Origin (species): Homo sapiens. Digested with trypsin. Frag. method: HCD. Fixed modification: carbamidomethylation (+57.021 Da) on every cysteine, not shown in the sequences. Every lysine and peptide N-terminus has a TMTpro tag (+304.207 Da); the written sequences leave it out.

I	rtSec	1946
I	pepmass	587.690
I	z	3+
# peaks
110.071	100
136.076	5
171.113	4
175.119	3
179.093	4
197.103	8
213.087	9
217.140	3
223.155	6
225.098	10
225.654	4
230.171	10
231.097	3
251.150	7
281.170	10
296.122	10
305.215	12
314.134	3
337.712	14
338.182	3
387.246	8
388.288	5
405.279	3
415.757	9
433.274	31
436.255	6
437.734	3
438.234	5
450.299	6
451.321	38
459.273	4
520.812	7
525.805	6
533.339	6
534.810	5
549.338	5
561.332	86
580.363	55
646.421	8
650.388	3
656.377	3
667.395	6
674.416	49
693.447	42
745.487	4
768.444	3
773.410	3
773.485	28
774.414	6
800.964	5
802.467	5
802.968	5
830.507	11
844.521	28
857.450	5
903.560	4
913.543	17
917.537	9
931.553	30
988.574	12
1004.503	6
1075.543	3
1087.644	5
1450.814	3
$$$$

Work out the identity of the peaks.
451.321 is y1 +K, 580.363 is y2 +E, 693.447 is y3 +L, 830.507 is y4 +H, 415.757 is y4²⁺, 917.537 is y5 +S, 459.273 is y5²⁺, 988.574 is y6 +A, 1087.644 is y7 +V, 433.274 is b1 +Q, 561.332 is b2 +Q, 674.416 is b3 +L, 773.485 is b4 +V, 844.521 is b5 +A, 931.553 is b6 +S, 534.810 is b7²⁺ +H, 913.543 is b6-H2O, 525.805 is b7-H2O²⁺, 405.279 is a1, 533.339 is a2, 646.421 is a3, 745.487 is a4, 903.560 is a6, 171.113 is VA internal, 197.103 is SH-CO internal, 223.155 is HL-CO internal, 225.098 is SH internal, 251.150 is HL internal, 338.182 is SHL internal, 110.071 is immonium H, 305.215 is intact tag

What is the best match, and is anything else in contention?
QQLVASHLEK
Confidence: very strong, 99%

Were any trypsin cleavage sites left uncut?
Zero missed sites.